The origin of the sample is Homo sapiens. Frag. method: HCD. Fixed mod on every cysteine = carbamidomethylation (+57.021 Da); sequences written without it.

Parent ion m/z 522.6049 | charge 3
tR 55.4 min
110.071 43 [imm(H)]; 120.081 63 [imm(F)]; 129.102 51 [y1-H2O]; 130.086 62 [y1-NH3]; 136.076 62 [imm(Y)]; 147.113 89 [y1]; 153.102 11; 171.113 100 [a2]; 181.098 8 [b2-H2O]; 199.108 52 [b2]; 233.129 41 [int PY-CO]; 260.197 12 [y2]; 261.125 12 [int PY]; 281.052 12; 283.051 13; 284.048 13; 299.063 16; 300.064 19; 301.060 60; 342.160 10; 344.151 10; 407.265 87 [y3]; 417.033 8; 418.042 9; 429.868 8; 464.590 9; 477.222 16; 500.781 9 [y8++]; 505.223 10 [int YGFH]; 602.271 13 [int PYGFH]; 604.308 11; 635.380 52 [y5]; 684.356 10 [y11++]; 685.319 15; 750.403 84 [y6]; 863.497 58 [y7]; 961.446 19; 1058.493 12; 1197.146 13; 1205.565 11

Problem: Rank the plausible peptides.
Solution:
  TPYGFHLDLDFLK, probability 0.99

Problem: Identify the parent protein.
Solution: KN motif and ankyrin repeat domain-containing protein 3 (KANK3, Q6NY19), residues 38 to 50 (not unique: other genes encoding it, 1).

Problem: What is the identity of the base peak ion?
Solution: What appears at m/z 171.113 is a2, namely the first 2 residues (TP), charge 1+, minus CO.